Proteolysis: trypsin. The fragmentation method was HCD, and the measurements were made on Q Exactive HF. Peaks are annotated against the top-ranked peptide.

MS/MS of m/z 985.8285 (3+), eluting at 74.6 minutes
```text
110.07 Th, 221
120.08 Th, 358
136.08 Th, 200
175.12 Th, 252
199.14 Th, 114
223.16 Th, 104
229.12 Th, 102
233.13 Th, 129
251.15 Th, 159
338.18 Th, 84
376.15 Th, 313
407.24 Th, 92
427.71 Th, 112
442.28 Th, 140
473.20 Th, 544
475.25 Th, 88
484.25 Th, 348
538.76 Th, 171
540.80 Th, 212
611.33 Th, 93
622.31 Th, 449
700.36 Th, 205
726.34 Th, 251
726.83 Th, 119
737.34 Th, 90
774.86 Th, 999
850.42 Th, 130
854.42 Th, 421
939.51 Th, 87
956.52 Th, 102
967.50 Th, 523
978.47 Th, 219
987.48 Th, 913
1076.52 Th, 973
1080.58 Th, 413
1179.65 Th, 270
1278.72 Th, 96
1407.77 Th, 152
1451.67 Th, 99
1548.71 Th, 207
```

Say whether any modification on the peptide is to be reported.
No, none.

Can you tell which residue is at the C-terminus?
Arginine (R).

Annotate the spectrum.
ion	m/z
immonium H	110.07
immonium F	120.08
immonium Y	136.08
y1	175.12
int VV	199.14
a2	223.16
int VE	229.12
b2	251.15
y2	338.18
int PYD	376.15
b4	407.24
b8++	427.71
int PPYD	473.20
y3	475.25
b9++	484.25
y8++	538.76
b10++	540.80
b6	611.33
y4	622.31
y5	737.34
y12++	774.86
y6	850.42
b8	854.42
a9	939.51
b9	967.50
y8	1076.52
b10	1080.58
b11	1179.65
b12	1278.72
b13	1407.77
y11	1451.67
y12	1548.71

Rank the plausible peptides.
HLGVGFDQLLVVEPPYDPELDFHYR
How sure: very strong
Alternative assignments: none close

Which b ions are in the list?
b2, b4, b6, b8, b9, b10, b11, b12 and b13.

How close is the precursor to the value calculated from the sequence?
Theoretical m/z 985.8274; mass error +1.1 ppm.

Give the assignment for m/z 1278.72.
Ion b12 is the peak at m/z 1278.72: the first 12 residues (HLGVGFDQLLVV), charge 1+.

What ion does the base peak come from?
m/z 774.86 corresponds to y12++, i.e. the last 12 residues (PPYDPELDFHYR), charge 2+.